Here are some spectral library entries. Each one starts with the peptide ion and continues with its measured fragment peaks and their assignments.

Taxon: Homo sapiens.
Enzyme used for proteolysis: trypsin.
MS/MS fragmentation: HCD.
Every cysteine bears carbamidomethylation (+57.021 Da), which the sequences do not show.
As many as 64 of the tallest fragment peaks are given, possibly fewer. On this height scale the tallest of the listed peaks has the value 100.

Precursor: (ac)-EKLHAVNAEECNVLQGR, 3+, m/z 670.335
166.052	9	?
172.087	9	y3-NH3++
173.128	9	?
175.119	29	y1
183.055	69	?
188.139	9	?
199.108	12	?
225.098	38	?
232.140	29	y2
263.105	50	?
272.171	9	?
275.081	9	internal CN
282.144	12	b2-H2O
299.171	14	internal LQG
341.122	8	?
360.198	35	y3
372.166	18	?
400.677	46	?
414.674	36	?
417.726	10	b7++
444.241	9	b8-H2O++
453.246	10	b8++
473.283	100	y4
489.812	9	?
493.709	9	?
501.207	12	?
517.766	10	b9++
525.314	29	?
550.304	9	?
571.321	21	?
572.349	29	y5
582.276	8	?
597.797	12	?
603.323	9	b5-H2O
621.335	13	b5
629.261	21	?
640.341	24	?
646.293	40	?
658.386	16	?
661.365	15	?
686.393	42	y6
702.395	14	b6-H2O
720.409	20	b6
741.389	38	?
756.406	9	?
757.463	13	?
816.440	13	b7-H2O
817.454	15	?
829.454	10	?
834.454	17	b7
846.425	44	y7
854.472	10	?
887.475	12	b8-H2O
905.486	24	b8
957.447	12	?
958.424	11	?
975.466	28	y8
978.632	12	?
994.527	9	?
1012.541	62	?
1034.526	26	b9
1041.607	23	?
1104.513	9	y9
1163.569	19	b10
Probability: 95%
Close rivals: EK(ac)LHAVNAEECNVLQGR 5%